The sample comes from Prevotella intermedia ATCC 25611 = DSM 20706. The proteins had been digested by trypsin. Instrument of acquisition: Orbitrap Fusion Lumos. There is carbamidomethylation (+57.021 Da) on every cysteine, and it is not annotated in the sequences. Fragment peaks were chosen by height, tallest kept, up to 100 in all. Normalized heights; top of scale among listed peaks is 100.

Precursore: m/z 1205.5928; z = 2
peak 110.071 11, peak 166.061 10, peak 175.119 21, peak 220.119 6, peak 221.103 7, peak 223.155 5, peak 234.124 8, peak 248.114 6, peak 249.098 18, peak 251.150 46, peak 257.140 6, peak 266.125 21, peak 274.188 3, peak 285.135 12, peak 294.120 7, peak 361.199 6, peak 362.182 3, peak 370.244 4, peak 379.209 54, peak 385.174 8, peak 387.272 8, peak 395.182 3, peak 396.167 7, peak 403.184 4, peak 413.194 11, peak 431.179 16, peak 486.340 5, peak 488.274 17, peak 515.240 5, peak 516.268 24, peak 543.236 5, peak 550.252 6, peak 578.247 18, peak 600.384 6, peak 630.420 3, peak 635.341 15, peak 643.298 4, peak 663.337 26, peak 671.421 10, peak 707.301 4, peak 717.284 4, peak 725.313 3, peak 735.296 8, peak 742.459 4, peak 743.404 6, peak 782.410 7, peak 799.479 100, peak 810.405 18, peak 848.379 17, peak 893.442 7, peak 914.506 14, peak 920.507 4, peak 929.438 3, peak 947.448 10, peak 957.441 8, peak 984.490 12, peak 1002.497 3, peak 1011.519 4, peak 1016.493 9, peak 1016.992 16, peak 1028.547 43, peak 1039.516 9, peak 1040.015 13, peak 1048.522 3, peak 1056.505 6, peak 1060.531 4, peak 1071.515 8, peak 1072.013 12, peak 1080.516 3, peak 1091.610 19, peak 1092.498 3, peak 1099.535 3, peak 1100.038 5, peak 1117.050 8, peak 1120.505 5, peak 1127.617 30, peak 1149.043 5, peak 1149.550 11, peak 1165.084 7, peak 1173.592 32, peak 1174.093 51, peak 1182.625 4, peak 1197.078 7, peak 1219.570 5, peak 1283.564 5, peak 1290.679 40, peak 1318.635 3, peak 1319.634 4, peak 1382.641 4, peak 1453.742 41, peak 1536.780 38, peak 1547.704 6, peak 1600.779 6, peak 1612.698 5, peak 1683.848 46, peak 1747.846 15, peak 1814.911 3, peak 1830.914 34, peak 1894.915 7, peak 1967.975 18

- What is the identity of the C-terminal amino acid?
  R, arginine.

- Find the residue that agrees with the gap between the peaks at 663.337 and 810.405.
  A gap of 147.068 fits phenylalanine (F), residue mass 147.068.

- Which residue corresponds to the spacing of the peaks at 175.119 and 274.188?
  Subtraction gives 99.069, which matches the residue mass of valine (V) (99.068).

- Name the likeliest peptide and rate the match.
  IHQHFFM(+15.99)YYVNDGAANVLVR
Conf.: 99%

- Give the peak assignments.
  y1 = 175.119 | y2 = 274.188 | y3 = 387.272 | y4 = 486.340 | y5 = 600.384 | y6 = 671.421 | y7 = 742.459 | y8 = 799.479 | y9 = 914.506 | y10 = 1028.547 | y11 = 1127.617 | y12 = 1290.679 | y13 = 1453.742 | y14 = 1600.779 | y15 = 1747.846 | y16 = 1894.915 | y17^2+ = 1016.493 | y18^2+ = 1080.516 | y19^2+ = 1149.043 | b2 = 251.150 | b3 = 379.209 | b4 = 516.268 | b5 = 663.337 | b6 = 810.405 | b7 = 957.441 | b8 = 1120.505 | b9 = 1283.564 | b10 = 1382.641 | y3-17 = 370.244 | y10-17 = 1011.519 | y14-64 = 1536.780 | y15-64 = 1683.848 | y16-64 = 1830.914 | y17-64 = 1967.975 | y17-64^2+ = 984.490 | y18-64^2+ = 1048.522 | y18-18^2+ = 1071.515 | y18-17^2+ = 1072.013 | y19-64^2+ = 1117.050 | b3-18 = 361.199 | b3-17 = 362.182 | b7-64 = 893.442 | b8-64 = 1056.505 | b9-64 = 1219.570 | b10-64 = 1318.635 | b12-64 = 1547.704 | a2 = 223.155 | a4 = 488.274 | a5 = 635.341 | a6 = 782.410 | prec-64^2+ = 1173.592 | prec-17^2+ = 1197.078 | int. HF-28 = 257.140 | int. HQ = 266.125 | int. HF = 285.135 | int. HQH = 403.184 | int. QHF = 413.194 | int. HQHF = 550.252 | imm(H) = 110.071 | y17^2+ isotope = 1016.992 | y19^2+ isotope = 1149.550 | prec-64^2+ isotope = 1174.093 | b10-64 isotope = 1319.634

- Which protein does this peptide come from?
  Lipoprotein (D2S45_12470, A0A3R8G458), residues 135 to 154.

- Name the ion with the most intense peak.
  m/z 799.479, ion y8, the last 8 residues (GAANVLVR), charge 1+.

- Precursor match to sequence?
  theoretical_mz=1205.5917; error=+0.9 ppm.